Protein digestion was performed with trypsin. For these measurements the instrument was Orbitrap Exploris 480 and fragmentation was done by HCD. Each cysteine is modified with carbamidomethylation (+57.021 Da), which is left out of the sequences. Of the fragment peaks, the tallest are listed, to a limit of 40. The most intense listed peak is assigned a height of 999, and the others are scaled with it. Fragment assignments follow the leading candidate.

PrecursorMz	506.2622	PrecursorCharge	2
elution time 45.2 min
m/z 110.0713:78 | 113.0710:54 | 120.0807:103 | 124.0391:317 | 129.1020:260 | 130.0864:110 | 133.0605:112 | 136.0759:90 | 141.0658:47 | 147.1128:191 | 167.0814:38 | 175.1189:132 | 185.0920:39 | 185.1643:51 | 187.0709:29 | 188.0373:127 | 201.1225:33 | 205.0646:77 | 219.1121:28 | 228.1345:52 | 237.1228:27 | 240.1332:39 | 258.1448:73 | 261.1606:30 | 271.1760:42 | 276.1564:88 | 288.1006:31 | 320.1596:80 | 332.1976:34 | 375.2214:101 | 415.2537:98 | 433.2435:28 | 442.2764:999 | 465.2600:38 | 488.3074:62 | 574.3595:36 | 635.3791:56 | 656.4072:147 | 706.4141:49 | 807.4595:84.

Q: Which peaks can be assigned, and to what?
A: immonium F 120.0807, y1-18 129.1020, y1-17 130.0864, b2-64 141.0658, y1 147.1128, b2 205.0646, y2-18 258.1448, y2 276.1564, b3-18 288.1006, internal TAF 320.1596, internal AFI 332.1976, y3 375.2214, internal TAFI 433.2435, y4 488.3074, y5 635.3791, y6 706.4141, y7 807.4595

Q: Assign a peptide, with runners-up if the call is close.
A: GM[Oxidation]TAFIVEK, probability 99%

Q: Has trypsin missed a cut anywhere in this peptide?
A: No, none.

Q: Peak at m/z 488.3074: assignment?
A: What appears at m/z 488.3074 is y4, namely the last 4 residues (IVEK), charge 1+.

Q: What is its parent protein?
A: Isovaleryl-CoA dehydrogenase, mitochondrial (ivd1, Q1LS87), residues 186 to 194.